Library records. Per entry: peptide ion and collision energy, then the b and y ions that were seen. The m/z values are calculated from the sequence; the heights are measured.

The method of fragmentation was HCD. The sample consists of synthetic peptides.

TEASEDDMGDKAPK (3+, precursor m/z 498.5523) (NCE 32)
147.1128 290 y1
231.0975 979 b2
244.1656 759 y2
302.1347 90 b3
315.2027 330 y3
373.6969 160 y7^2+
431.2104 90 y8^2+
443.2976 210 y4
488.7238 280 y9^2+
553.2451 210 y10^2+
558.3246 110 y5
596.7612 659 y11^2+
615.3461 539 y6
632.2797 999 y12^2+
696.8010 60 y13^2+
746.3865 310 y7
748.2632 40 b7
861.4135 250 y8
976.4404 380 y9
1105.4830 130 y10
1192.5150 30 y11

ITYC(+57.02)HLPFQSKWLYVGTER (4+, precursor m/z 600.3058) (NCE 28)
175.1190 160 y1
215.1390 430 b2
394.6916 30 b6^2+
405.2092 40 y3
462.2307 819 y4
537.6157 40 y13^3+
561.2991 420 y5
619.8300 50 y10^2+
620.9967 90 y15^3+
674.3403 130 y16^3+
675.2919 330 b5
683.8593 110 y11^2+
724.3624 490 y6
728.6947 689 y17^3+
757.3936 240 y12^2+
762.3773 999 y18^3+
781.3846 110 b12^2+
788.3760 200 b6
805.9199 739 y13^2+
837.4465 300 y7
837.9267 160 b13^2+
862.4620 210 y14^2+
919.4584 140 b14^2+
930.9914 120 y15^2+
1023.5258 330 y8

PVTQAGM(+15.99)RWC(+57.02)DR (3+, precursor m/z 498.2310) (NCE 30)
175.1190 131 y1
197.1284 202 b2
298.1761 36 b3
450.1765 12 y3
498.7105 24 y7^2+
534.2291 71 y8^2+
598.2584 95 y9^2+
636.2559 36 y4
648.7822 999 y10^2+
698.3165 369 y11^2+

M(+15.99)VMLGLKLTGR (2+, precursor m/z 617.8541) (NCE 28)
175.1190 114 y1
232.1404 71 y2
247.1111 500 b2
333.1881 157 y3
372.7400 14 y7^2+
378.1516 628 b3
429.2820 143 y8^2+
446.2722 228 y4
491.2356 100 b4
494.8022 528 y9^2+
544.3364 57 y10^2+
548.2571 57 b5
574.3671 285 y5
661.3412 57 b6
687.4512 157 y6
744.4727 999 y7
857.5567 614 y8
902.5202 57 b8
988.5972 728 y9
1087.6656 71 y10